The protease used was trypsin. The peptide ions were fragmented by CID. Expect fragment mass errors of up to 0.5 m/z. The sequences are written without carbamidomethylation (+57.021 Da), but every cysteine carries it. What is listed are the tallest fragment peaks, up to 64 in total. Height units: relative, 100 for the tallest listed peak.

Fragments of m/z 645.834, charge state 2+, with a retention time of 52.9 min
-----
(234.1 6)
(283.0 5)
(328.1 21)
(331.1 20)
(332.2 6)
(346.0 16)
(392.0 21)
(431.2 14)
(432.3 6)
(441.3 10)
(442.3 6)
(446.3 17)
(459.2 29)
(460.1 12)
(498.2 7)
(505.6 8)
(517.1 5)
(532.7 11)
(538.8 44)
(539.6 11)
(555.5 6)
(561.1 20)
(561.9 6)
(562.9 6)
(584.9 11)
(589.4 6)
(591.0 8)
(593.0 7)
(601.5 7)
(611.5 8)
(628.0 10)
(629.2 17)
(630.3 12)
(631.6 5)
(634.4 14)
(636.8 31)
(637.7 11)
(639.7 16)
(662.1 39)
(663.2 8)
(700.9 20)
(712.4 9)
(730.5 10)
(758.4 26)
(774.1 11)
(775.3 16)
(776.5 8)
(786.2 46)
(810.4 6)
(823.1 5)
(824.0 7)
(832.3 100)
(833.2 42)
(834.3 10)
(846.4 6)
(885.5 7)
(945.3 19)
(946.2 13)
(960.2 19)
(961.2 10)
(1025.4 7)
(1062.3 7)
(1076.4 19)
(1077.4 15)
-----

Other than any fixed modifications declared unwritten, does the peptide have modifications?
No.

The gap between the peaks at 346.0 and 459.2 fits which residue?
Gap of 113.2 observed, consistent with residue mass 113.1 for leucine or isoleucine (L/I).

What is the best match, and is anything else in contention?
LTMLGLTDDPSK
ID confidence: 99%
Runners-up: nothing close

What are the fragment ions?
- 234.1: y2
- 328.1: b3-H2O
- 331.1: y3
- 346.0: b3
- 431.2: a4
- 459.2: b4
- 460.1: b4 M+1
- 498.2: b5-H2O
- 538.8: y10 2+
- 561.1: y5
- 561.9: y5 M+1
- 629.2: b6
- 636.8: parent-H2O 2+
- 662.1: y6
- 663.2: y6 M+1
- 712.4: b7-H2O
- 775.3: y7
- 776.5: y7 M+1
- 832.3: y8
- 833.2: y8 M+1
- 945.3: y9
- 946.2: y9 M+1
- 960.2: b9
- 961.2: b9 M+1
- 1076.4: y10
- 1077.4: y10 M+1

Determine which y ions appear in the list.
y2, y3, y5, y6, y7, y8, y9 and y10.

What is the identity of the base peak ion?
m/z 832.3 is due to y8, that is, the last 8 residues (GLTDDPSK), charge 1+.

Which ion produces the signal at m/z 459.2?
The ion observed at m/z 459.2 is b4. It represents the first 4 residues (LTML), charge 1+.